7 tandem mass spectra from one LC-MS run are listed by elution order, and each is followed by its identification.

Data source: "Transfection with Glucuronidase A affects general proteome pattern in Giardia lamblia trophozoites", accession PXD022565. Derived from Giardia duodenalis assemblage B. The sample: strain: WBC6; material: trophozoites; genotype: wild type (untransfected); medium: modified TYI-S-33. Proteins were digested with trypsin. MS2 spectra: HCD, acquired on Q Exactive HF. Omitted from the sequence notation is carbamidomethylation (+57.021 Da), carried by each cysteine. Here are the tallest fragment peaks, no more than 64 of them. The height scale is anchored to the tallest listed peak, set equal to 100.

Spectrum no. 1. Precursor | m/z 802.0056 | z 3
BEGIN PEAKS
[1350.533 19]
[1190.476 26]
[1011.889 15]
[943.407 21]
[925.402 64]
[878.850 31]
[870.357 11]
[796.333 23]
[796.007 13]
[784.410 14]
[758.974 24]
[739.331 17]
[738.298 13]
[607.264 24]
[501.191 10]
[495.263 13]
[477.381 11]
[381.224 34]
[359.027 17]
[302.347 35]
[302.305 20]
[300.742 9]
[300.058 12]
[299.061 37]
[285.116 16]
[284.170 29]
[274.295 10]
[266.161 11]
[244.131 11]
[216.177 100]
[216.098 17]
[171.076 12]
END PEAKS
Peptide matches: {"GASSTDKPESDDCKGEEDNPHK via the M+1 peak": "90%"}
Modified residues: only the fixed ones
Annotation:
BEGIN PEAKS
[1350.533 19] (?)
[1190.476 26] (b12)
[1011.889 15] (b19^2)
[943.407 21] (b10-NH3)
[925.402 64] (y8)
[878.850 31] (y15^2)
[870.357 11] (?)
[796.333 23] (?)
[796.007 13] (parent-NH3^3)
[784.410 14] (?)
[758.974 24] (?)
[739.331 17] (y6)
[738.298 13] (?)
[607.264 24] (y10^2)
[501.191 10] (b6-H2O)
[495.263 13] (y4)
[477.381 11] (?)
[381.224 34] (y3)
[359.027 17] (?)
[302.347 35] (?)
[302.305 20] (?)
[300.742 9] (?)
[300.058 12] (?)
[299.061 37] (?)
[285.116 16] (b4-H2O)
[284.170 29] (y2)
[274.295 10] (?)
[266.161 11] (y2-H2O)
[244.131 11] (?)
[216.177 100] (?)
[216.098 17] (b3)
[171.076 12] (?)
END PEAKS

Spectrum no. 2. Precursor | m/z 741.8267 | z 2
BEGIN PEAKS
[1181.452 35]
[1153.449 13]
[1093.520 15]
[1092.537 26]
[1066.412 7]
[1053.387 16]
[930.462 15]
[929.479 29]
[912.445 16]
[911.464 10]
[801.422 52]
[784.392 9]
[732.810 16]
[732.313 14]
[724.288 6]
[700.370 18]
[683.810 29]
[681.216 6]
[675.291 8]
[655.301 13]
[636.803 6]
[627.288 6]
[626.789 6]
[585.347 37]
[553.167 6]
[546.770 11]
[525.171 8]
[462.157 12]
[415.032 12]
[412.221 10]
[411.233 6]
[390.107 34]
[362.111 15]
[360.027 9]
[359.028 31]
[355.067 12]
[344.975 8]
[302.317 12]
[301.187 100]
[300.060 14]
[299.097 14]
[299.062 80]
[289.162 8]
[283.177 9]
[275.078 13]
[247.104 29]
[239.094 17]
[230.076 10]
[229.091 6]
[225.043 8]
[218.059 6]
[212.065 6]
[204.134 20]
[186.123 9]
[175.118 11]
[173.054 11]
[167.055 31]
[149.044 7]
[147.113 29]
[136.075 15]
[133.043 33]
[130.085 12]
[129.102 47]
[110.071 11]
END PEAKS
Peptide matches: {"DGGCYQTDRQPGK via the M+1 peak": "99%"}
Modified residues: only the fixed ones
Annotation:
BEGIN PEAKS
[1181.452 35] (b10)
[1153.449 13] (?)
[1093.520 15] (?)
[1092.537 26] (y9)
[1066.412 7] (?)
[1053.387 16] (b9)
[930.462 15] (?)
[929.479 29] (y8)
[912.445 16] (y8-NH3)
[911.464 10] (y8-H2O)
[801.422 52] (y7)
[784.392 9] (y7-NH3)
[732.810 16] (parent-NH3^2)
[732.313 14] (parent-H2O^2)
[724.288 6] (?)
[700.370 18] (y6)
[683.810 29] (y12^2)
[681.216 6] (b6)
[675.291 8] (y12-NH3^2)
[655.301 13] (y11^2)
[636.803 6] (?)
[627.288 6] (y10^2 M+1)
[626.789 6] (y10^2)
[585.347 37] (y5)
[553.167 6] (b5)
[546.770 11] (y9^2)
[525.171 8] (a5)
[462.157 12] (?)
[415.032 12] (?)
[412.221 10] (y4-NH3)
[411.233 6] (y4-H2O)
[390.107 34] (b4)
[362.111 15] (a4)
[360.027 9] (?)
[359.028 31] (?)
[355.067 12] (?)
[344.975 8] (?)
[302.317 12] (?)
[301.187 100] (y3)
[300.060 14] (?)
[299.097 14] (?)
[299.062 80] (?)
[289.162 8] (?)
[283.177 9] (y3-H2O)
[275.078 13] (int. GGC)
[247.104 29] (?)
[239.094 17] (?)
[230.076 10] (b3)
[229.091 6] (?)
[225.043 8] (?)
[218.059 6] (int. GC)
[212.065 6] (b3-H2O)
[204.134 20] (y2)
[186.123 9] (y2-H2O)
[175.118 11] (?)
[173.054 11] (b2)
[167.055 31] (?)
[149.044 7] (?)
[147.113 29] (y1)
[136.075 15] (imm(Y))
[133.043 33] (imm(C(cam)))
[130.085 12] (y1-NH3)
[129.102 47] (y1-H2O)
[110.071 11] (?)
END PEAKS

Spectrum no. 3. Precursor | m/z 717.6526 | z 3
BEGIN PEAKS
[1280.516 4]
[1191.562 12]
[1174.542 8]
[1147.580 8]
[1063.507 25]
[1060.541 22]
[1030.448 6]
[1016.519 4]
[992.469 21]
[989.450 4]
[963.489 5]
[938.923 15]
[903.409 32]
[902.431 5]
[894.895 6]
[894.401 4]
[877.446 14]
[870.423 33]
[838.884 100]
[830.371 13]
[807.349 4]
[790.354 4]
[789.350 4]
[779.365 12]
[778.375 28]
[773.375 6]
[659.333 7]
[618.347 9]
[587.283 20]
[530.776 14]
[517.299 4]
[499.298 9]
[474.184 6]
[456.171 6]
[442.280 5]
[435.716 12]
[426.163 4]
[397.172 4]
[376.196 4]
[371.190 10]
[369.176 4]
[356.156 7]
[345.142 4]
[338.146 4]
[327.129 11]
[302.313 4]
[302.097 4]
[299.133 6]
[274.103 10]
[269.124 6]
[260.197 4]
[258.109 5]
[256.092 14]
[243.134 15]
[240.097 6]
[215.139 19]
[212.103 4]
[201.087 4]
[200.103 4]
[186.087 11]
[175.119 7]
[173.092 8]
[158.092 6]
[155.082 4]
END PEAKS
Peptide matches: {"GDTAEPTREYCPNCGPGIR via the M+1 peak": "99%"}
Modified residues: only the fixed ones
Annotation:
BEGIN PEAKS
[1280.516 4] (b11)
[1191.562 12] (?)
[1174.542 8] (?)
[1147.580 8] (?)
[1063.507 25] (?)
[1060.541 22] (?)
[1030.448 6] (y9)
[1016.519 4] (?)
[992.469 21] (?)
[989.450 4] (y17^2)
[963.489 5] (?)
[938.923 15] (y16^2)
[903.409 32] (y15^2)
[902.431 5] (?)
[894.895 6] (y15-NH3^2)
[894.401 4] (y15-H2O^2)
[877.446 14] (?)
[870.423 33] (y8)
[838.884 100] (y14^2)
[830.371 13] (y14-NH3^2)
[807.349 4] (int. PTREYC)
[790.354 4] (y13^2)
[789.350 4] (?)
[779.365 12] (?)
[778.375 28] (?)
[773.375 6] (y7)
[659.333 7] (y6)
[618.347 9] (?)
[587.283 20] (?)
[530.776 14] (?)
[517.299 4] (?)
[499.298 9] (y5)
[474.184 6] (b5)
[456.171 6] (b5-H2O)
[442.280 5] (y4)
[435.716 12] (y8^2)
[426.163 4] (?)
[397.172 4] (?)
[376.196 4] (?)
[371.190 10] (?)
[369.176 4] (?)
[356.156 7] (?)
[345.142 4] (b4)
[338.146 4] (?)
[327.129 11] (b4-H2O)
[302.313 4] (?)
[302.097 4] (?)
[299.133 6] (?)
[274.103 10] (b3)
[269.124 6] (?)
[260.197 4] (?)
[258.109 5] (?)
[256.092 14] (b3-H2O)
[243.134 15] (?)
[240.097 6] (?)
[215.139 19] (?)
[212.103 4] (int. PN)
[201.087 4] (int. AE)
[200.103 4] (?)
[186.087 11] (?)
[175.119 7] (y1)
[173.092 8] (int. TA)
[158.092 6] (y1-NH3)
[155.082 4] (int. GP)
END PEAKS

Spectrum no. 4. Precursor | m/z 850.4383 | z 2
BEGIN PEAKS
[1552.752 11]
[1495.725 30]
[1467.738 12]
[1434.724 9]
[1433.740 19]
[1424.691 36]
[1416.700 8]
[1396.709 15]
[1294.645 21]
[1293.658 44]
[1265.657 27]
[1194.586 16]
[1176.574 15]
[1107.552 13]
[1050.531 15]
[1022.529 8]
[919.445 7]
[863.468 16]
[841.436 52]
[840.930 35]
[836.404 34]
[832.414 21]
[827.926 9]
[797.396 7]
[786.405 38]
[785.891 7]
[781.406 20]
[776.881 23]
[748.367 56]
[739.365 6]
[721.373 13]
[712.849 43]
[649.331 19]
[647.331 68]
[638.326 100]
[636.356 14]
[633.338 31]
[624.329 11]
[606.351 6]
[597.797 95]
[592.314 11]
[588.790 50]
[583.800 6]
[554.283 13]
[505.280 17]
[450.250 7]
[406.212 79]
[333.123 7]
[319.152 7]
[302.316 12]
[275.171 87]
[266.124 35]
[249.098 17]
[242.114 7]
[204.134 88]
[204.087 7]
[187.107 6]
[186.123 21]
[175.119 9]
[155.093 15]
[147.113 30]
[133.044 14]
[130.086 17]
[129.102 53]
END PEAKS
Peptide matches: {"HQALRDDTLGSVMAGK via the M+1 peak": "99%"}
Modified residues: none
Source protein: Heat shock protein HSP 90-alpha (QR46_2446, A0A132NU17)
Location: 271-286
Protein's organism: Giardia duodenalis
Annotation:
BEGIN PEAKS
[1552.752 11] (b15)
[1495.725 30] (b14)
[1467.738 12] (a14)
[1434.724 9] (?)
[1433.740 19] (y14)
[1424.691 36] (b13)
[1416.700 8] (y14-NH3)
[1396.709 15] (a13)
[1294.645 21] (?)
[1293.658 44] (b12)
[1265.657 27] (a12)
[1194.586 16] (b11)
[1176.574 15] (b11-H2O)
[1107.552 13] (b10)
[1050.531 15] (b9)
[1022.529 8] (?)
[919.445 7] (b8-H2O)
[863.468 16] (y9)
[841.436 52] (parent-H2O^2 M+1)
[840.930 35] (parent-H2O^2)
[836.404 34] (b7)
[832.414 21] (?)
[827.926 9] (?)
[797.396 7] (?)
[786.405 38] (?)
[785.891 7] (?)
[781.406 20] (y15^2)
[776.881 23] (b15^2)
[748.367 56] (b14^2)
[739.365 6] (b14-H2O^2)
[721.373 13] (b6)
[712.849 43] (b13^2)
[649.331 19] (y7)
[647.331 68] (b12^2)
[638.326 100] (b12-H2O^2)
[636.356 14] (?)
[633.338 31] (?)
[624.329 11] (?)
[606.351 6] (b5)
[597.797 95] (b11^2)
[592.314 11] (y6)
[588.790 50] (b11-H2O^2)
[583.800 6] (?)
[554.283 13] (b10^2)
[505.280 17] (y5)
[450.250 7] (b4)
[406.212 79] (y4)
[333.123 7] (?)
[319.152 7] (b3-H2O)
[302.316 12] (?)
[275.171 87] (y3)
[266.124 35] (b2)
[249.098 17] (b2-NH3)
[242.114 7] (?)
[204.134 88] (y2)
[204.087 7] (?)
[187.107 6] (y2-NH3)
[186.123 21] (y2-H2O)
[175.119 9] (?)
[155.093 15] (?)
[147.113 30] (y1)
[133.044 14] (?)
[130.086 17] (y1-NH3)
[129.102 53] (y1-H2O)
END PEAKS

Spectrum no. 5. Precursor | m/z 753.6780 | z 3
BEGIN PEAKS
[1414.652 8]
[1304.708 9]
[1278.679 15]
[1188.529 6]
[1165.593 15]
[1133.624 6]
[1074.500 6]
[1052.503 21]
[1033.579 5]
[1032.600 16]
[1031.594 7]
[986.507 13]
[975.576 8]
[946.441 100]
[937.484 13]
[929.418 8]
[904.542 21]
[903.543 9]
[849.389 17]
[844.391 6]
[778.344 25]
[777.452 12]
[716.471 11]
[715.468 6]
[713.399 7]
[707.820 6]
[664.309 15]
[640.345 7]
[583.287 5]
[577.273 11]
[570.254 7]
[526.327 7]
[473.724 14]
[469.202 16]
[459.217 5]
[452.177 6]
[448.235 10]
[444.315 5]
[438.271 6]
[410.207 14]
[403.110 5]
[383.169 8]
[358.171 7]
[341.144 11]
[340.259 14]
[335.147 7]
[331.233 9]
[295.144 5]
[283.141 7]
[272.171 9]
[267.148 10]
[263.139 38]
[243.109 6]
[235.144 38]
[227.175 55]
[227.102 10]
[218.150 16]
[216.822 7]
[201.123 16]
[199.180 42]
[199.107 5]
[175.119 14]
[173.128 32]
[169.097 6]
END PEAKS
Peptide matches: {"VYFFGETPENQPANSELCR via the M+1 peak": "99%"}
Modified residues: only the fixed ones
Annotation:
BEGIN PEAKS
[1414.652 8] (y12)
[1304.708 9] (?)
[1278.679 15] (?)
[1188.529 6] (y10)
[1165.593 15] (?)
[1133.624 6] (?)
[1074.500 6] (y9)
[1052.503 21] (?)
[1033.579 5] (?)
[1032.600 16] (?)
[1031.594 7] (?)
[986.507 13] (?)
[975.576 8] (?)
[946.441 100] (y8)
[937.484 13] (?)
[929.418 8] (y8-NH3)
[904.542 21] (?)
[903.543 9] (?)
[849.389 17] (y7)
[844.391 6] (b7)
[778.344 25] (y6)
[777.452 12] (?)
[716.471 11] (?)
[715.468 6] (?)
[713.399 7] (?)
[707.820 6] (y12^2)
[664.309 15] (y5)
[640.345 7] (?)
[583.287 5] (?)
[577.273 11] (y4)
[570.254 7] (?)
[526.327 7] (?)
[473.724 14] (y8^2)
[469.202 16] (int. PENQ)
[459.217 5] (?)
[452.177 6] (?)
[448.235 10] (y3)
[444.315 5] (?)
[438.271 6] (?)
[410.207 14] (b3)
[403.110 5] (?)
[383.169 8] (?)
[358.171 7] (?)
[341.144 11] (int. PEN)
[340.259 14] (?)
[335.147 7] (y2)
[331.233 9] (?)
[295.144 5] (?)
[283.141 7] (int. PAN)
[272.171 9] (?)
[267.148 10] (?)
[263.139 38] (b2)
[243.109 6] (?)
[235.144 38] (a2)
[227.175 55] (?)
[227.102 10] (?)
[218.150 16] (?)
[216.822 7] (?)
[201.123 16] (?)
[199.180 42] (?)
[199.107 5] (?)
[175.119 14] (y1)
[173.128 32] (?)
[169.097 6] (?)
END PEAKS

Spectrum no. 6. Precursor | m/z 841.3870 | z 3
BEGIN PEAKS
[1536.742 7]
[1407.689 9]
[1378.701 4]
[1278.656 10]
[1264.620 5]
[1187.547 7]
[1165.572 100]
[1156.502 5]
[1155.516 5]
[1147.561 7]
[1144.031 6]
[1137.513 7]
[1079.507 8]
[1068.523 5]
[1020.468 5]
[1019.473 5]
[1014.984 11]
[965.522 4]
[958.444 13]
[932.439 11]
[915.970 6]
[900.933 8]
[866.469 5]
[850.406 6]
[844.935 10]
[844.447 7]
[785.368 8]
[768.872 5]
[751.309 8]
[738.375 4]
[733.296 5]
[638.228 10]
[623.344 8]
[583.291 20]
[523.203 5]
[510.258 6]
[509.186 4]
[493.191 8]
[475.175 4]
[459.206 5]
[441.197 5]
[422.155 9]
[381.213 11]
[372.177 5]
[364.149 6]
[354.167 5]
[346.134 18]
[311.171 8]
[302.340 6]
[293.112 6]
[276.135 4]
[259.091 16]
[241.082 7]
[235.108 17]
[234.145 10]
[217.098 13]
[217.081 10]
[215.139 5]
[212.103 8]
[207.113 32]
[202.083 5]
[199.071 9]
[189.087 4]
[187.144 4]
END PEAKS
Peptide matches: {"FSEELDTYEEIPSDKDIEFSK via the M+1 peak": "99%"}
Modified residues: none
Source protein: phosphoglycerate mutase (2,3-diphosphoglycerate-independent) (QR46_1894, A0A132NVG4)
Location: 409-429
Protein's organism: Giardia duodenalis
Annotation:
BEGIN PEAKS
[1536.742 7] (y13)
[1407.689 9] (y12)
[1378.701 4] (?)
[1278.656 10] (y11)
[1264.620 5] (?)
[1187.547 7] (y20^2)
[1165.572 100] (y10)
[1156.502 5] (?)
[1155.516 5] (?)
[1147.561 7] (y10-H2O)
[1144.031 6] (y19^2)
[1137.513 7] (?)
[1079.507 8] (y18^2)
[1068.523 5] (y9)
[1020.468 5] (?)
[1019.473 5] (?)
[1014.984 11] (y17^2)
[965.522 4] (?)
[958.444 13] (y16^2)
[932.439 11] (?)
[915.970 6] (?)
[900.933 8] (y15^2)
[866.469 5] (y7)
[850.406 6] (y14^2)
[844.935 10] (?)
[844.447 7] (?)
[785.368 8] (?)
[768.872 5] (y13^2)
[751.309 8] (?)
[738.375 4] (y6)
[733.296 5] (?)
[638.228 10] (?)
[623.344 8] (y5)
[583.291 20] (y10^2)
[523.203 5] (int. TYEE)
[510.258 6] (y4)
[509.186 4] (int. DTYE)
[493.191 8] (b4)
[475.175 4] (b4-H2O)
[459.206 5] (int. SEEL)
[441.197 5] (?)
[422.155 9] (int. YEE)
[381.213 11] (y3)
[372.177 5] (int. EEL)
[364.149 6] (b3)
[354.167 5] (int. EEL-H2O)
[346.134 18] (?)
[311.171 8] (?)
[302.340 6] (?)
[293.112 6] (int. YE)
[276.135 4] (?)
[259.091 16] (int. EE)
[241.082 7] (int. EE-H2O)
[235.108 17] (b2)
[234.145 10] (y2)
[217.098 13] (b2-H2O)
[217.081 10] (int. SE)
[215.139 5] (?)
[212.103 8] (?)
[207.113 32] (a2)
[202.083 5] (?)
[199.071 9] (int. SE-H2O)
[189.087 4] (int. SE-CO)
[187.144 4] (?)
END PEAKS

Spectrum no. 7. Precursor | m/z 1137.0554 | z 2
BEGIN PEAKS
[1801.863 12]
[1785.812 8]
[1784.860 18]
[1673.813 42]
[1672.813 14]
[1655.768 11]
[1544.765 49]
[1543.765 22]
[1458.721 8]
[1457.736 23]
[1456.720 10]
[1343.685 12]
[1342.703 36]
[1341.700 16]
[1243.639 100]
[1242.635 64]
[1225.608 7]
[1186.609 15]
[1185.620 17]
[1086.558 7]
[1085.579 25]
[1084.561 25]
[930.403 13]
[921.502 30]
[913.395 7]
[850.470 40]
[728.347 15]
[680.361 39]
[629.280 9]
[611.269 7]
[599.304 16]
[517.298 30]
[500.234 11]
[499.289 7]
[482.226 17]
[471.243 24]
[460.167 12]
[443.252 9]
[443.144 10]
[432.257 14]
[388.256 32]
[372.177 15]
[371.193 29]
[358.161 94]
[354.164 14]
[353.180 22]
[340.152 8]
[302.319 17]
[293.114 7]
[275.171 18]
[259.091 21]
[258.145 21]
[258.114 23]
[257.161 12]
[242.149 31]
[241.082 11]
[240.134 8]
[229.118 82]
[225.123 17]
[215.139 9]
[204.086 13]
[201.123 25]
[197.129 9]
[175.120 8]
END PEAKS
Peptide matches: {"VEELQESDVGTYAGLYELQK via the M+2 peak": "99%"}
Modified residues: none
Annotation:
BEGIN PEAKS
[1801.863 12] (?)
[1785.812 8] (?)
[1784.860 18] (?)
[1673.813 42] (y15 M+1)
[1672.813 14] (y15)
[1655.768 11] (y15-NH3)
[1544.765 49] (y14 M+1)
[1543.765 22] (y14)
[1458.721 8] (?)
[1457.736 23] (y13 M+1)
[1456.720 10] (y13)
[1343.685 12] (?)
[1342.703 36] (y12 M+1)
[1341.700 16] (y12)
[1243.639 100] (y11 M+1)
[1242.635 64] (y11)
[1225.608 7] (y11-NH3)
[1186.609 15] (?)
[1185.620 17] (y10)
[1086.558 7] (?)
[1085.579 25] (?)
[1084.561 25] (y9)
[930.403 13] (b8)
[921.502 30] (y8)
[913.395 7] (?)
[850.470 40] (y7)
[728.347 15] (b6)
[680.361 39] (y5)
[629.280 9] (?)
[611.269 7] (?)
[599.304 16] (b5)
[517.298 30] (y4)
[500.234 11] (int. EELQ)
[499.289 7] (y4-H2O)
[482.226 17] (?)
[471.243 24] (b4)
[460.167 12] (int. QESD)
[443.252 9] (a4)
[443.144 10] (?)
[432.257 14] (?)
[388.256 32] (y3)
[372.177 15] (int. EEL)
[371.193 29] (int. ELQ)
[358.161 94] (b3)
[354.164 14] (int. EEL-H2O)
[353.180 22] (int. ELQ-H2O)
[340.152 8] (b3-H2O)
[302.319 17] (?)
[293.114 7] (int. YE)
[275.171 18] (y2)
[259.091 21] (int. EE)
[258.145 21] (y2-NH3)
[258.114 23] (?)
[257.161 12] (y2-H2O)
[242.149 31] (int. LQ)
[241.082 11] (int. EE-H2O)
[240.134 8] (?)
[229.118 82] (b2)
[225.123 17] (?)
[215.139 9] (?)
[204.086 13] (?)
[201.123 25] (a2)
[197.129 9] (?)
[175.120 8] (?)
END PEAKS